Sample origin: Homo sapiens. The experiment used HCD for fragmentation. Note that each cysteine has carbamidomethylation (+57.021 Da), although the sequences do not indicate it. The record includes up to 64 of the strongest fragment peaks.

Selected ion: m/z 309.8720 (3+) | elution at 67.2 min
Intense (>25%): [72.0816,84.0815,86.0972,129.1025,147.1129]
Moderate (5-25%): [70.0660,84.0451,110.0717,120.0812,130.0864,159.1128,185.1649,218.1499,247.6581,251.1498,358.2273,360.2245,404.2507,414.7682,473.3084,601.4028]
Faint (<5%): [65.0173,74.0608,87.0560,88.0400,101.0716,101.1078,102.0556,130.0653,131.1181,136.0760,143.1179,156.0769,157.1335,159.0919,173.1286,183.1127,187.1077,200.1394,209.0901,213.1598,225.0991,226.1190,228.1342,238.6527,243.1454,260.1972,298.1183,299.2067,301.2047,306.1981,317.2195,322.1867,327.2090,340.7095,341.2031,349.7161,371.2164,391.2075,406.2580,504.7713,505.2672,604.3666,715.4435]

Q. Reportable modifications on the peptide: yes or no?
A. No, none to report.

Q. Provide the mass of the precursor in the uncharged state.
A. 926.594 Da, found by subtracting 1.00728 from the m/z and multiplying the difference by 3.

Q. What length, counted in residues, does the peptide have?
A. Number of residues: 9.

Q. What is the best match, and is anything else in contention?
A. VLNKLGGVK
Chance of being right: 99%
Also possible: none

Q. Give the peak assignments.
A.
- 147.1129: y1 +K
- 74.0608: y1^2
- 360.2245: y4 +GGV
- 473.3084: y5 +L
- 601.4028: y6 +K
- 301.2047: y6^2
- 715.4435: y7 +N
- 358.2273: y7^2
- 414.7682: y8^2 +L
- 213.1598: b2 +VL
- 129.1025: y1-18
- 130.0864: y1-17
- 349.7161: y7-17^2
- 406.2580: y8-17^2
- 185.1649: a2
- 299.2067: a3
- 200.1394: int(LN-28)
- 228.1342: int(LN)
- 243.1454: int(NK)
- 72.0816: imm. V
- 84.0815: imm. K-17
- 86.0972: imm. L/I
- 87.0560: imm. N
- 101.1078: imm. K

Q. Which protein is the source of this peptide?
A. Copper transport protein ATOX1 (ATOX1, O00244), residues 22 to 30.